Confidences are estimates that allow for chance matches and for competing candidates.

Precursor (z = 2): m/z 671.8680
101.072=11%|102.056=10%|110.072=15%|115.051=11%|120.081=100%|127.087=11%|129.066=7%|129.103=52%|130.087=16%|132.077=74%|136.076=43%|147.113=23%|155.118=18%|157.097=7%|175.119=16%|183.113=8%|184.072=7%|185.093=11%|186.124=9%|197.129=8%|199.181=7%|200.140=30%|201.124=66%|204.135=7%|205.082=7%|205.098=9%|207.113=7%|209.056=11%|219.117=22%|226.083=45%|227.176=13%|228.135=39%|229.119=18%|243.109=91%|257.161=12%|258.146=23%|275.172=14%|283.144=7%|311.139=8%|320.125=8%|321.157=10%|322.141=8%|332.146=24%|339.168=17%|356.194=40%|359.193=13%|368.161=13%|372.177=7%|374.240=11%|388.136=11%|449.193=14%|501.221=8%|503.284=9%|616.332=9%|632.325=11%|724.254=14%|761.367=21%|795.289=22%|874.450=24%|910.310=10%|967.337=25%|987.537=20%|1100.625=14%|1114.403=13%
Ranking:
1. NQLLIEEEVQK, probability 99%
Mods: none; Chemical formula: C58H99N15O21; Calculated monoisotopic mass: 1341.7140 Da; Share of listed intensity explained: 39%; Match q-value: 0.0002; Residues whose order the peaks leave open: N1-Q2
Ion assignments: 101.072 -> immonium Q | 102.056 -> immonium E | 129.103 -> y1-18 | 130.087 -> y1-17 | 147.113 -> y1 | 226.083 -> b2-17 | 243.109 -> b2 | 257.161 -> y2-18 | 258.146 -> y2-17 | 275.172 -> y2 | 339.168 -> b3-17 | 356.194 -> b3 | 372.177 -> int(IEE) | 374.240 -> y3 | 388.136 -> int(EEE) | 501.221 -> int(IEEE) | 503.284 -> y4 | 632.325 -> y5 | 761.367 -> y6 | 874.450 -> y7 | 987.537 -> y8 | 1100.625 -> y9

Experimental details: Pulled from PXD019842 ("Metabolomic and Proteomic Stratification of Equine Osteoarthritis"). The sample originates from Equus caballus. Synovial fluid treated with hyaluronidase and filtered; native or ProteoMiner-depleted; trypsin (plus Lys-C for depleted) digestion; nanoLC Q Exactive, 60, 90 or 120 min gradients. Sample conditions: material: synovial fluid; extract: ProteoMiner depleted. Proteins were digested with trypsin. The instrument used was Q Exactive.